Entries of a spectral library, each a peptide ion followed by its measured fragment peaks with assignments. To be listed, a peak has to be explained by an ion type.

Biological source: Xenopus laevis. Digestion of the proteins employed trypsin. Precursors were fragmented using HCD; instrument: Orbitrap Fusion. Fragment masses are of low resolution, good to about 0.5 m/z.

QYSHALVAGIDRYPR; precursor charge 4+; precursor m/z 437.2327
productMz=136.08; I=36; id=imm Y
productMz=175.05; I=12; id=y1
productMz=296.13; I=41; id=y4++
productMz=474.33; I=100; id=y8++
productMz=499.08; I=28; id=b4-NH3
productMz=523.79; I=47; id=y9++
productMz=569.16; I=10; id=b5-H2O or b11-H2O++
productMz=570.11; I=42; id=b5-NH3 or b11-NH3++
productMz=580.28; I=27; id=y10++
productMz=615.83; I=34; id=y11++
productMz=656.30; I=8; id=b12++
productMz=683.18; I=19; id=b6-NH3
productMz=684.18; I=8; id=b6-NH3 isotope
productMz=802.29; I=3; id=y6-NH3
productMz=947.44; I=2; id=y8
productMz=948.42; I=1; id=y8 isotope
Reliability: almost certain